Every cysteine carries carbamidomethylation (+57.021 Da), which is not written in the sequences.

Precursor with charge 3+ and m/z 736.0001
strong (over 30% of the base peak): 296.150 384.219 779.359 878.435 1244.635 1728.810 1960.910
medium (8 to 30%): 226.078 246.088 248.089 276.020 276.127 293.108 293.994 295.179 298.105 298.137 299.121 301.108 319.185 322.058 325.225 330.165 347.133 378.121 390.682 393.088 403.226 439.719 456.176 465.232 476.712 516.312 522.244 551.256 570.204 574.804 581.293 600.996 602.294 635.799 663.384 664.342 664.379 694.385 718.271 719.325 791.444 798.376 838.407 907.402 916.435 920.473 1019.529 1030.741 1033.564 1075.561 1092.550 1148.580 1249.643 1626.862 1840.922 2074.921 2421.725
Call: MNMTDSNYTPDEILDRYK
Confidence in the match: probable
Modifications: none
Formula: C93H144N24O34S2
Monoisotopic mass: 2204.9718 Da
Error: +3.0 ppm
Explained intensity: 18%
Cleavages seen: 7 of 17
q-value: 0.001
Protein: Putative COX1/OXI3 intron 2 protein (AI2, P03876)
Position in protein: 762-779
Protein's organism: Saccharomyces cerevisiae
Measured neutral mass: 2204.978 Da
Residues the ladder does not order: M3-T4, D5-Y8, P10-I13, D15-K18
Assignments:
- 246.088: b2
- 574.804: y9++
- 581.293: y4
- 694.385: y5
- 798.376: y13-H2O++
- 1148.580: y9
- 1249.643: y10
- 1728.810: y14
- 1960.910: y16
- 2074.921: y17

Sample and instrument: The sample was taken from Saccharomyces cerevisiae. Sample conditions: material: mitochondria. The protease used was trypsin. Spectra were acquired on impact II. Processing: isotope clusters collapsed and converted to charge 1; other peaks left as measured.